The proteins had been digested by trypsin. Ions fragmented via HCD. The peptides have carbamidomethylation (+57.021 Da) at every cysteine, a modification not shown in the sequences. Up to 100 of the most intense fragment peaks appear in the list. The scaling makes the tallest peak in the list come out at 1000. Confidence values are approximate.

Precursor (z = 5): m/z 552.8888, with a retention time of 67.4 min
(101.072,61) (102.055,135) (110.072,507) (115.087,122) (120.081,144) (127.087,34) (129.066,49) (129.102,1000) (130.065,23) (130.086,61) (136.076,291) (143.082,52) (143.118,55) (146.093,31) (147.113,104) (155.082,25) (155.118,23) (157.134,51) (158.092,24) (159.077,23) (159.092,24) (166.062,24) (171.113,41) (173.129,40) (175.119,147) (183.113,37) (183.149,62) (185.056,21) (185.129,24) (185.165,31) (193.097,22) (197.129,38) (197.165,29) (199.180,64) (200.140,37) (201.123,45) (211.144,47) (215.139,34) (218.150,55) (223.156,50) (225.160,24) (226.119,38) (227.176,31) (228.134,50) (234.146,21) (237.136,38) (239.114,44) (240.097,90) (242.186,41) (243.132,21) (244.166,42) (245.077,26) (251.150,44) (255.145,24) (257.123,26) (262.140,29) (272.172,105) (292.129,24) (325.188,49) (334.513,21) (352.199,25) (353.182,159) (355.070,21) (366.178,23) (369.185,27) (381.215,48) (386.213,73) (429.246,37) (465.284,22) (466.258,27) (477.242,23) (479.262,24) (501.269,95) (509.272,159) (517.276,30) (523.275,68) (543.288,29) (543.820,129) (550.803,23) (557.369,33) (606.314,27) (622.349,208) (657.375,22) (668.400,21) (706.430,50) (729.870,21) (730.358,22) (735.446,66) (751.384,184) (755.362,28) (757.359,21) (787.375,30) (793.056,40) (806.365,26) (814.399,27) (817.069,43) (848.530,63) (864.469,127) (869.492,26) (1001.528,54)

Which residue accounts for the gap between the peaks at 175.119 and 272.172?
The interval measures 97.053 and matches proline (P), residue mass 97.053.

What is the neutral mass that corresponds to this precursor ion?
2759.408 Da, calculated as (m/z − 1.00728) × 5.

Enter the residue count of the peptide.
The peptide is 23 residues long.

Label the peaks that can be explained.
102.055  imm(E)
110.072  imm(H)
136.076  imm(Y)
158.092  y1-NH3+
175.119  y1+
225.160  b2-NH3+
242.186  b2+
255.145  y2-NH3+
262.140  y4++
272.172  y2+
334.513  y8+++
366.178  int EVH
369.185  y3-NH3+
386.213  y3+
479.262  int EVHI
501.269  y8++
523.275  y4+
550.803  y9++
606.314  y10-H2O++
751.384  y6+
755.362  y18+++
787.375  y13++
793.056  y19+++
864.469  y7+
1001.528  y8+

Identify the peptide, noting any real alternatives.
LKAALIREYEDNDEVHIEVHNPR, very strong, 99%

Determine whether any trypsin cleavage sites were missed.
It contains 2, located after K2 and R7.

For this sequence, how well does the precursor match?
From the calculated m/z, 552.8871, an error of +3.1 ppm follows.